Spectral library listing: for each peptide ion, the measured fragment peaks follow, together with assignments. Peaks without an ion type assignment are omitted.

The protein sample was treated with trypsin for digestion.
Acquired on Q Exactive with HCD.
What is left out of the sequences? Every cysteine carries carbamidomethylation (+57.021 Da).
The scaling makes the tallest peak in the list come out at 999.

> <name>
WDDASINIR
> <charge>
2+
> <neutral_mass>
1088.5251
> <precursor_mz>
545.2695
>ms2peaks
86.097; 726 immonium L/I / 158.092; 68 y_1-NH3 / 159.091; 999 immonium W / 175.118; 382 y_1 / 274.118; 59 a_2 / 288.202; 90 y_2 / 302.112; 148 b_2 / 387.186; 57 internal DASI
402.245; 245 y_3 / 417.139; 66 b_3 / 515.329; 233 y_4 / 536.754; 270 precursor-NH3 2+ / 602.360; 518 y_5 / 673.397; 359 y_6 / 788.421; 745 y_7 / 903.448; 629 y_8
//
How sure: 99%

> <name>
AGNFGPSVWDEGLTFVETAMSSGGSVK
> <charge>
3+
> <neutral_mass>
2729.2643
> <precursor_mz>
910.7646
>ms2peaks
219.148; 99 internal FV-CO / 221.127; 70 internal TF-CO / 229.117; 70 internal VE / 243.108; 164 b_3 / 246.180; 56 y_2 / 247.143; 76 internal FV / 249.122; 99 internal TF / 333.211; 83 y_3
348.190; 44 internal TFV / 362.180; 134 a_4 / 376.187; 44 internal FVE / 390.175; 122 b_4 / 390.233; 79 y_4 / 430.170; 99 b_5-NH3 / 447.196; 115 b_5 / 447.254; 223 y_5
477.232; 43 internal TFVE / 534.285; 357 y_6 / 567.775; 33 y_12-H2O 2+ / 585.266; 33 internal PSVWD / 603.308; 36 y_7-H2O / 614.253; 47 b_7-NH3 / 621.317; 678 y_7 / 631.282; 43 b_7
712.338; 95 b_8-H2O / 713.323; 380 b_8-NH3 / 730.349; 131 b_8 / 734.346; 51 y_8-H2O / 752.356; 999 y_8 / 823.393; 595 y_9 / 899.401; 130 b_9-NH3 / 906.429; 41 y_10-H2O
916.426; 74 b_9 / 924.440; 693 y_10 / 1031.454; 65 b_10 / 1035.472; 171 y_11-H2O / 1053.482; 932 y_11 / 1133.530; 36 y_22-H2O 2+ / 1134.537; 96 y_12-H2O / 1152.550; 383 y_12
1162.534; 53 y_23-NH3 2+ / 1200.496; 57 b_12-NH3 / 1217.516; 128 b_12 / 1281.607; 42 y_13-H2O / 1299.618; 191 y_13 / 1312.586; 41 b_13-H2O / 1313.582; 76 b_13-NH3 / 1330.599; 132 b_13
1382.649; 33 y_14-H2O / 1400.665; 127 y_14 / 1413.636; 319 b_14-H2O / 1431.646; 151 b_14 / 1560.705; 67 b_15-H2O / 1561.701; 76 b_15-NH3 / 1578.715; 101 b_15 / 1677.786; 36 b_16
//
How sure: 99%

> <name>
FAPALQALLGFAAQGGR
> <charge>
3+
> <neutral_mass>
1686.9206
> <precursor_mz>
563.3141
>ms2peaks
120.080; 778 immonium F / 141.101; 12 internal AP-CO / 143.081; 13 internal AA / 157.133; 14 internal AL-CO / 158.092; 13 y_1-NH3 / 169.096; 70 internal AP / 175.118; 44 y_1 / 177.101; 85 internal GF-CO
185.127; 13 internal AL / 191.117; 257 a_2 / 199.180; 26 internal LL-CO / 200.103; 39 internal QA / 205.096; 73 internal GF / 209.115; 22 y_4 2+ / 219.112; 210 b_2 / 227.174; 10 internal LL
232.139; 24 y_2 / 242.149; 25 internal LQ / 244.633; 21 y_5 2+ / 272.134; 13 y_3-NH3 / 276.134; 50 internal GFA / 282.180; 77 internal PAL / 289.160; 198 y_3 / 313.186; 55 internal ALQ
318.180; 24 internal LGF / 347.170; 35 internal GFAA / 353.216; 24 internal APAL / 353.684; 41 y_7 2+ / 387.201; 37 b_4 / 399.208; 23 y_4-H2O / 400.193; 48 y_4-NH3 / 410.237; 153 internal PALQ
417.218; 228 y_4 / 426.268; 13 internal LQAL / 438.739; 12 y_9 2+ / 472.290; 10 a_5 / 481.275; 224 internal PALQA / 488.255; 571 y_5 / 500.285; 68 b_5 / 542.264; 29 y_6-NH3
559.291; 549 y_6 / 594.358; 254 internal PALQAL / 628.342; 104 b_6 / 671.382; 26 a_7 / 682.356; 28 b_7-NH3 / 699.379; 263 b_7 / 706.359; 260 y_7 / 735.409; 25 y_15 2+
746.352; 36 y_8-NH3 / 763.380; 999 y_8 / 784.470; 13 a_8 / 795.440; 12 b_8-NH3 / 812.465; 146 b_8 / 876.464; 332 y_9 / 982.566; 91 b_10 / 989.543; 60 y_10
1060.577; 58 y_11 / 1188.646; 27 y_12
//
How sure: 99%

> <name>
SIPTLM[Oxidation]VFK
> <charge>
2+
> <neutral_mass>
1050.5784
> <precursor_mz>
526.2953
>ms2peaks
74.060; 52 immonium T / 84.081; 62 immonium K-NH3 / 86.097; 659 immonium L/I / 104.053; 24 immonium M / 120.081; 245 immonium F / 129.102; 109 y_1-H2O / 130.086; 35 y_1-NH3 / 147.112; 84 y_1
171.112; 85 internal PT-CO / 173.128; 999 a_2 / 183.148; 40 internal IP-CO / 199.107; 42 internal PT / 201.122; 187 b_2 / 211.143; 67 internal IP / 294.178; 39 y_2 / 394.236; 71 y_7-CH4SO 2+
426.236; 501 y_7 2+ / 459.223; 39 internal PTLM[Oxidation] / 540.281; 23 y_4 / 653.365; 63 y_5 / 705.355; 29 internal PTLM[Oxidation]VF / 754.415; 87 y_6 / 851.465; 201 y_7
//
How sure: 99%

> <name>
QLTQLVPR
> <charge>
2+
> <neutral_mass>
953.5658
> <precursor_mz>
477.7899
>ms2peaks
70.066; 242 immonium P / 72.081; 999 immonium V / 74.061; 147 immonium T / 84.045; 99 immonium Q-NH3 / 86.097; 559 immonium L/I / 101.071; 87 a_1 / 112.087; 30 immonium R-NH3 / 158.091; 30 y_1-NH3
169.133; 39 internal VP-CO / 175.118; 115 y_1 / 197.128; 72 internal VP / 212.102; 21 internal TQ-H2O / 214.154; 102 a_2 / 215.138; 23 internal LT / 224.138; 41 b_2-H2O / 225.122; 22 b_2-NH3
230.113; 51 internal TQ / 242.149; 62 b_2 / 255.145; 21 y_2-NH3 / 272.171; 156 y_2 / 326.171; 21 b_3-NH3 / 343.200; 20 b_3 / 371.239; 59 y_3 / 454.232; 33 b_4-NH3
468.783; 216 precursor-H2O 2+ / 484.322; 82 y_4 / 612.380; 50 y_5 / 713.427; 152 y_6
//
How sure: 99%